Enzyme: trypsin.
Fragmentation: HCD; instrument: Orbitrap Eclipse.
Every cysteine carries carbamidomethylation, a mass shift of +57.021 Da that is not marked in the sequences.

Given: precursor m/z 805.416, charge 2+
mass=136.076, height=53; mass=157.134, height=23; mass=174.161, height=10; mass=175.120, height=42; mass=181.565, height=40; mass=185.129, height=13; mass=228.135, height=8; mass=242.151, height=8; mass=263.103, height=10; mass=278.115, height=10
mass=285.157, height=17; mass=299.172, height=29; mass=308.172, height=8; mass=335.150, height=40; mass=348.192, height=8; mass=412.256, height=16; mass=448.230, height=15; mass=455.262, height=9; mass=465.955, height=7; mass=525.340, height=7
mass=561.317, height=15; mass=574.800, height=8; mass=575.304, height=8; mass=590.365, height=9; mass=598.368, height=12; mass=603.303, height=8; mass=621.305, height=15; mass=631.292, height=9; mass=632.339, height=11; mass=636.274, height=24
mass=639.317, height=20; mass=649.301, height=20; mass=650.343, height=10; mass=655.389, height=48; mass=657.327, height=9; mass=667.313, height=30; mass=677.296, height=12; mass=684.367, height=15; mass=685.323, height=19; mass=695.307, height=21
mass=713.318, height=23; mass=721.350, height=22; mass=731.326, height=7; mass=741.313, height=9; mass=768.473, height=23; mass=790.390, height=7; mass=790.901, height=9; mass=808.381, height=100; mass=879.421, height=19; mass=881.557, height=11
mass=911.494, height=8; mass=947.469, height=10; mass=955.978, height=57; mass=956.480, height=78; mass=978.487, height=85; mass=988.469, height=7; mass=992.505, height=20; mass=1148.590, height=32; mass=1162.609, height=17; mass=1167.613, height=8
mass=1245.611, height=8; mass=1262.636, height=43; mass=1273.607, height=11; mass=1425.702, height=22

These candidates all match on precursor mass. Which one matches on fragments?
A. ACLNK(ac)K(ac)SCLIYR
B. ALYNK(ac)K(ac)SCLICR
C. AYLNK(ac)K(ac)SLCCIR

Result: B, ALYNK(ac)K(ac)SCLICR. Count the b and y ions that match: 1 for A, 14 for B and 11 for C.

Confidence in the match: 0.90
Ions assigned: 136.076: imm(Y); 157.134: a2; 175.120: y1; 185.129: b2; 278.115: int. YN; 285.157: int. NK(ac); 335.150: y2; 348.192: b3; 448.230: y3; 455.262: int. NK(ac)K(ac); 561.317: y4; 574.800: y8(2+); 575.304: y8(2+) M+1; 632.339: b5; 721.350: y5; 808.381: y6; 978.487: y7; 1148.590: y8; 1245.611: y9-17; 1262.636: y9; 1425.702: y10